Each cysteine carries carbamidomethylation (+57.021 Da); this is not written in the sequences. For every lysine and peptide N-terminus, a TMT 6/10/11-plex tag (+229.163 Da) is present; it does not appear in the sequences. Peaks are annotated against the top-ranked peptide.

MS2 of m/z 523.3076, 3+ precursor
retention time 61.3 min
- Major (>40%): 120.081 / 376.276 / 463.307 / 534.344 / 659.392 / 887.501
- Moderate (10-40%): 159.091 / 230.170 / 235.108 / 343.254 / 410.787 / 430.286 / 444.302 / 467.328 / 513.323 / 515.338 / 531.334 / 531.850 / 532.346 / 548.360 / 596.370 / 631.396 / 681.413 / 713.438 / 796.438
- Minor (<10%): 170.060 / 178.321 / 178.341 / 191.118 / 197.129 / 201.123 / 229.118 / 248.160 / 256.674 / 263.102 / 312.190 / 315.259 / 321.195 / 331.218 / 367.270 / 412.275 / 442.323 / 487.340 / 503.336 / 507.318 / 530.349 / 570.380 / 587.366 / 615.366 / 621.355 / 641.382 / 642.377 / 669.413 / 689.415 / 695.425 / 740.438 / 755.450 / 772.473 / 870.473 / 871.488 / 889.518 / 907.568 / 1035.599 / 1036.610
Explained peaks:
imm. F 120.081
LD-CO internal 201.123
LD internal 229.118
whole tag 230.170
DF-CO internal 235.108
DF internal 263.102
a1 315.259
b1 343.254
y1 376.276
b2-H2O 412.275
b2 430.286
y2 463.307
a3 503.336
b3-H2O 513.323
b3 531.334
y3 534.344
a4 631.396
b4-H2O 641.382
b4 659.392
y4 681.413
b5-NH3 755.450
b5 772.473
y5 796.438
b6-NH3 870.473
b6 887.501
Proposed sequence: ISTQLDFASK
Chance of being right: 99%
Molecular formula: C65[13C]8H120N14[15N]2O21
Precursor mass error: -0.8 ppm
Explained intensity: 66%
Backbone bonds with an ion: 9 of 9
Species: Homo sapiens
Measured neutral mass: 1566.901 Da

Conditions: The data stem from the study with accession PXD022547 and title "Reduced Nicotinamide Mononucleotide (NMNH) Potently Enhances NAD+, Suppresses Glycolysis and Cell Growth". Sample origin: Homo sapiens. The sample: material: cultured cells. Digestion enzyme: trypsin. Instrument used: Orbitrap Fusion Lumos. Fragmentation used: HCD.